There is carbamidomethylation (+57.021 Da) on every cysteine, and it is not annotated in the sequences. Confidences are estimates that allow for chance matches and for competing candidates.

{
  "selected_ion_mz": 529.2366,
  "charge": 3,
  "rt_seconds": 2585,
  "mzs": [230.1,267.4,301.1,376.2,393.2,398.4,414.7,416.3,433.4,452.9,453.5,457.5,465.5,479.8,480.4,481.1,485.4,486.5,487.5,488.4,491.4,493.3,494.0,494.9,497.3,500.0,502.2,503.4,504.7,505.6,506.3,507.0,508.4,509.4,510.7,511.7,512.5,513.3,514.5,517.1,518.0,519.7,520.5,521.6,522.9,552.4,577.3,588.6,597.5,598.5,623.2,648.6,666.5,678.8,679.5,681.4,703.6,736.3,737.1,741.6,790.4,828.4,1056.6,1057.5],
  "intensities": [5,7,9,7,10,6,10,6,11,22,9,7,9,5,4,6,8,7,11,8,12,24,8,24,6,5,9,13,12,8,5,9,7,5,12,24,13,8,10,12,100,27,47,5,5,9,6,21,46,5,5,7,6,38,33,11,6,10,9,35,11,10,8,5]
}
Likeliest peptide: NDYHPMFFTHDR[Label:13C(6)]
Estimated confidence: confident
Chemical formula: C65[13C]6H94N20O20S | Mass error: +0.3 ppm | Bonds covered: 9 of 11 | From protein: Engulfment and cell motility protein 2 (Elmo2, Q8BHL5) | Location: 444-455
What each peak is: y3 = 433.4, y5 = 681.4, y6 = 828.4, y6 2+ = 414.7, y7 2+ = 480.4, y8 = 1056.6, y9 2+ = 597.5, y10 2+ = 678.8, y11 2+ = 736.3, y11 3+ = 491.4, b2 = 230.1, b3 = 393.2, b7 2+ = 453.5, b9 2+ = 577.3, b11 2+ = 703.6, y3-NH3 = 416.3, y9-H2O 2+ = 588.6, b3-NH3 = 376.2, b8-H2O 2+ = 518.0, y8 M+1 = 1057.5

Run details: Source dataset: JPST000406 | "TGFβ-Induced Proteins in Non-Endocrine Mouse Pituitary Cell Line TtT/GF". Organism: Mus musculus. Sample details: strain: TtT/GF; material: cultured cells; silac mix: vehicle (light) and TGFβ (heavy); fraction: fraction 13. enzyme=trypsin. The instrument in this experiment was LTQ Orbitrap. Fragments were measured at unit resolution, so match them within 0.5 m/z.